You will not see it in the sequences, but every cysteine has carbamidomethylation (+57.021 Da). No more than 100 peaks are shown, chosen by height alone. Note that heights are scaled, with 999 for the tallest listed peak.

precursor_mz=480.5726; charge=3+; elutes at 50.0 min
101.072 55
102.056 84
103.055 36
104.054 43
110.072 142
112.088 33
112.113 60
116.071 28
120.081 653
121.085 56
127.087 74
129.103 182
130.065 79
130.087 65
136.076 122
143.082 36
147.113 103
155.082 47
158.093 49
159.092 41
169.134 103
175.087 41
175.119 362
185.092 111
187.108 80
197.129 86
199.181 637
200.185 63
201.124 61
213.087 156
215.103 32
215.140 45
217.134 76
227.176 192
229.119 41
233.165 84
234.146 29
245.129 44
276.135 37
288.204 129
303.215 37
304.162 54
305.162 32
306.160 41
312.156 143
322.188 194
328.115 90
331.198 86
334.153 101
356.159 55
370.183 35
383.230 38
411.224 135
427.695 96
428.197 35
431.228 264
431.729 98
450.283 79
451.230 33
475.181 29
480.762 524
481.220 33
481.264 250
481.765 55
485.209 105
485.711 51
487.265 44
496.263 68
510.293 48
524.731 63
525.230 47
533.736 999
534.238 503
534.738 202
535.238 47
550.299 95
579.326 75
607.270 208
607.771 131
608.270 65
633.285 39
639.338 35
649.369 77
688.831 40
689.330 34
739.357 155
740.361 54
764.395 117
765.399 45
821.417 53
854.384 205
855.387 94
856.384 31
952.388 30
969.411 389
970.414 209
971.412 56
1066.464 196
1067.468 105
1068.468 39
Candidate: IIFPDDCEFKR
Estimated confidence: very high
Theoretical neutral mass: 1438.6915 Da; Precursor error: +3.1 ppm; Protein: Proteasomal ubiquitin receptor ADRM1 (ADRM1, Q16186); Position in protein: 74-84; Species: Homo sapiens
Matched peaks:
Imm-E 102.056
Imm-R-NH3 112.088
Imm-F 120.081
Imm-F isotope 121.085
y1-NH3 158.093
y1 175.119
PD-CO internal 185.092
a2 199.181
a2 isotope 200.185
PD internal 213.087
y3-NH3++ 217.134
b2 227.176
FP internal 245.129
y2 303.215
PDD internal 328.115
y8+++ 356.159
y5++ 370.183
y6++ 427.695
y6++ isotope 428.197
y3 450.283
FPDD internal 475.181
y7++ 485.209
y7++ isotope 485.711
y8-H2O++ 524.731
y8-H2O++ isotope 525.230
y8++ 533.736
y8++ isotope 534.238
y8++ 2nd isotope 534.738
y8++ 3rd isotope 535.238
y4 579.326
y9++ 607.270
y9++ isotope 607.771
y9++ 2nd isotope 608.270
y5 739.357
y5 isotope 740.361
y6 854.384
y6 isotope 855.387
y6 2nd isotope 856.384
y7-NH3 952.388
y7 969.411
y7 isotope 970.414
y7 2nd isotope 971.412
y8 1066.464
y8 isotope 1067.468
y8 2nd isotope 1068.468

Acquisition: The sample analysed here came from Homo sapiens. The fragmentation method was HCD.